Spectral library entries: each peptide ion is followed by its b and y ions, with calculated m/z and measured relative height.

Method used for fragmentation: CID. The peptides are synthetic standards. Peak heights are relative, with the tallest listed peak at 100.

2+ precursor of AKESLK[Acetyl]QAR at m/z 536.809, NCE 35
175.119	5 [y1+]
200.139	17 [b2+]
246.156	7 [y2+]
272.664	1 [y4++]
329.182	18 [b3+]
372.722	2 [y6++]
374.215	19 [y3+]
414.235	2 [b7++]
416.214	7 [b4+]
437.243	5 [y7++]
449.753	3 [b8++]
501.291	22 [y8++]
529.298	12 [b5+]
544.320	26 [y4+]
657.404	20 [y5+]
699.404	12 [b6+]
744.436	59 [y6+]
827.462	6 [b7+]
873.479	100 [y7+]
898.499	9 [b8+]

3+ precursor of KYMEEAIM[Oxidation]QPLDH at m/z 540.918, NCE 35
156.077	8 [y1+]
212.107	2 [b3++]
241.124	14 [y4++]
271.104	6 [y2+]
276.628	2 [b4++]
292.166	3 [b2+]
305.153	7 [y5++]
341.149	5 [b5++]
376.668	9 [b6++]
378.671	80 [y6++]
384.188	6 [y3+]
423.206	10 [b3+]
433.210	19 [b7++]
435.213	41 [y7++]
470.731	16 [y8++]
481.241	100 [y4+]
506.728	71 [b8++]
535.253	4 [y9++]
552.249	10 [b4+]
570.757	52 [b9++]
599.774	5 [y10++]
609.299	53 [y5+]
619.283	7 [b10++]
665.294	4 [y11++]
675.825	5 [b11++]
681.291	24 [b5+]
733.339	30 [b12++]
746.826	24 [y12++]
752.328	90 [b6+]
756.334	88 [y6+]
865.412	67 [b7+]
869.419	4 [y7+]
1012.448	8 [b8+]
1140.506	6 [b9+]

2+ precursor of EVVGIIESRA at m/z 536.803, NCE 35
229.118	8 [b2+]
246.156	4 [y2+]
328.187	6 [b3+]
333.188	14 [y3+]
373.214	3 [y7++]
385.208	4 [b4+]
422.748	32 [y8++]
462.231	33 [y4+]
492.280	100 [b9++]
498.292	30 [b5+]
575.315	92 [y5+]
611.376	6 [b6+]
688.399	6 [y6+]
740.419	6 [b7+]
745.420	22 [y7+]
827.451	3 [b8+]
844.489	17 [y8+]

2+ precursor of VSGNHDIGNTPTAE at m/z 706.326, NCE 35
219.098	2 [y2+]
320.145	2 [y3+]
417.198	67 [y4+]
495.231	2 [b5+]
498.231	1 [b10++]
518.246	22 [y5+]
546.757	2 [b11++]
597.281	10 [b12++]
610.258	12 [b6+]
613.276	7 [y12++]
632.799	51 [b13++]
656.792	3 [y13++]
689.310	30 [y7+]
723.342	23 [b7+]
780.363	5 [b8+]
802.394	5 [y8+]
894.406	29 [b9+]
917.421	2 [y9+]
995.454	100 [b10+]
1193.555	6 [b12+]

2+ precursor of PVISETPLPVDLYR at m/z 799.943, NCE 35
310.213	11 [b3+]
338.182	2 [y2+]
397.245	4 [b4+]
451.266	6 [y3+]
486.779	2 [y8++]
526.287	14 [b5+]
537.303	3 [y9++]
566.293	6 [y4+]
601.824	2 [y10++]
627.335	34 [b6+]
645.340	3 [y11++]
665.362	2 [y5+]
701.882	15 [y12++]
724.388	5 [b7+]
751.417	5 [y13++]
762.414	41 [y6+]
837.472	15 [b8+]
875.499	6 [y7+]
934.524	2 [b9+]
972.551	100 [y8+]
1033.593	5 [b10+]
1073.599	44 [y9+]
1148.620	4 [b11+]
1202.642	10 [y10+]
1261.704	2 [b12+]
1289.674	22 [y11+]
1402.758	9 [y12+]
1424.767	4 [b13+]

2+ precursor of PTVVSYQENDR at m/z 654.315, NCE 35
199.108	4 [b2+]
290.146	1 [y2+]
298.176	17 [b3+]
397.245	18 [b4+]
404.189	7 [y3+]
456.196	2 [y7++]
484.277	8 [b5+]
505.731	1 [y8++]
533.231	16 [y4+]
555.265	6 [y9++]
605.789	3 [y10++]
647.340	2 [b6+]
661.290	9 [y5+]
775.398	4 [b7+]
824.353	34 [y6+]
904.441	3 [b8+]
911.385	100 [y7+]
1010.454	46 [y8+]
1018.484	1 [b9+]
1109.522	27 [y9+]
1133.511	4 [b10+]
1210.570	5 [y10+]

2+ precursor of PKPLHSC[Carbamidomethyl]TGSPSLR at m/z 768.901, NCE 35
436.292	1 [b4+]
472.288	5 [y4+]
551.259	14 [y10++]
559.320	2 [y5+]
573.351	5 [b5+]
607.801	2 [y11++]
616.341	3 [y6+]
656.327	100 [y12++]
660.383	2 [b6+]
717.389	3 [y7+]
720.375	7 [y13++]
877.420	6 [y8+]
964.452	18 [y9+]
1065.515	2 [b10+]
1101.511	11 [y10+]
1214.595	2 [y11+]
1311.647	14 [y12+]
1362.683	1 [b13+]

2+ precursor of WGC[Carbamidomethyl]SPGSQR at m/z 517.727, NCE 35
175.119	5 [y1+]
244.108	11 [b2+]
272.646	2 [y5++]
303.178	7 [y2+]
390.210	5 [y3+]
396.177	22 [y7++]
404.139	29 [b3+]
447.231	9 [y4+]
491.171	22 [b4+]
544.284	100 [y5+]
588.224	2 [b5+]
631.316	56 [y6+]
791.346	31 [y7+]
848.368	24 [y8+]
860.336	2 [b8+]

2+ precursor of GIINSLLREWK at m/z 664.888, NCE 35
284.197	4 [b3+]
333.192	36 [y2+]
434.274	1 [b8++]
462.235	3 [y3+]
466.272	3 [y7++]
485.272	3 [b5+]
523.293	19 [y8++]
579.835	58 [y9++]
591.835	5 [b10++]
598.356	3 [b6+]
618.336	20 [y4+]
636.377	5 [y10++]
711.440	2 [b7+]
731.420	21 [y5+]
844.504	13 [y6+]
867.541	14 [b8+]
931.536	23 [y7+]
996.584	100 [b9+]
1045.579	29 [y8+]
1158.663	7 [y9+]
1182.663	32 [b10+]

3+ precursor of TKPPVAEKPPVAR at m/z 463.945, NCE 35
212.631	3 [b4++]
230.150	7 [b2+]
270.169	3 [y5++]
532.317	2 [y10++]
539.330	3 [y5+]
580.843	100 [y11++]

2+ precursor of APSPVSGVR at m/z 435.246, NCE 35
169.097	21 [b2+]
175.119	10 [y1+]
256.129	33 [b3+]
259.158	2 [y5++]
307.685	31 [y6++]
331.209	8 [y3+]
351.201	88 [y7++]
353.182	4 [b4+]
399.727	100 [y8++]
418.241	38 [y4+]
452.250	4 [b5+]
517.309	13 [y5+]
539.282	2 [b6+]
614.362	83 [y6+]
695.372	4 [b8+]
701.394	62 [y7+]

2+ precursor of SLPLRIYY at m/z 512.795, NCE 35
182.081	5 [y1+]
201.123	5 [b2+]
345.145	2 [y2+]
412.737	100 [y6++]
422.258	5 [b7++]
680.445	2 [b6+]
824.466	17 [y6+]
843.509	9 [b7+]